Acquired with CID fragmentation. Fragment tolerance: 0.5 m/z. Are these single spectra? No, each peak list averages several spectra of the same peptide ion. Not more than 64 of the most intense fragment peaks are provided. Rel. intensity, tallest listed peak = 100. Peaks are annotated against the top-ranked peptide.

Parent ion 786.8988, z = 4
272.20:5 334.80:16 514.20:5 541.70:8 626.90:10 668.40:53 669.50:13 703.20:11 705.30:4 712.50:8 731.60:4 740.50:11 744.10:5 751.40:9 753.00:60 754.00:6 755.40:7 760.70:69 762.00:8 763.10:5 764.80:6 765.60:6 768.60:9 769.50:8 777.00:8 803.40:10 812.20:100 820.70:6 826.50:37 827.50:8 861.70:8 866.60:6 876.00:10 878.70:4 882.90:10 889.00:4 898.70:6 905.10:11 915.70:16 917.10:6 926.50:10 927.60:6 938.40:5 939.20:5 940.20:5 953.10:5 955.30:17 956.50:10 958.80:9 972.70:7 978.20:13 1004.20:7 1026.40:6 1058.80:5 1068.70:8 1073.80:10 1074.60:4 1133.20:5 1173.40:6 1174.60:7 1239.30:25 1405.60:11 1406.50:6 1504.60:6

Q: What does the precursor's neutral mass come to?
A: That works out to 3143.566 Da: (m/z − 1.00728) × 4.

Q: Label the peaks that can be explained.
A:
  272.20 y2 +PR
  514.20 y4 +LE
  668.40 y6 +PG
  334.80 y6 2+
  926.50 y8 +EE
  812.20 y14 2+
  541.70 y14 3+
  861.70 y15 2+ +V
  905.10 y16 2+ +S
  915.70 b8
  712.50 b12 2+
  762.00 b13 2+ +V
  1174.60 b20 2+
  1239.30 b21 2+ +E
  753.00 b13-H2O 2+
  669.50 y6 isotope
  927.60 y8 isotope

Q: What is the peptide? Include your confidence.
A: IVLFDTLLEEYSVPNKDNQEEPGLEPR - firm

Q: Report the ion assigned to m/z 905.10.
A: m/z 905.10 is labelled y16 2+, which refers to the last 16 residues (SVPNKDNQEEPGLEPR), charge 2+.

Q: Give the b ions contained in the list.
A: b8, b12, b13, b20 and b21.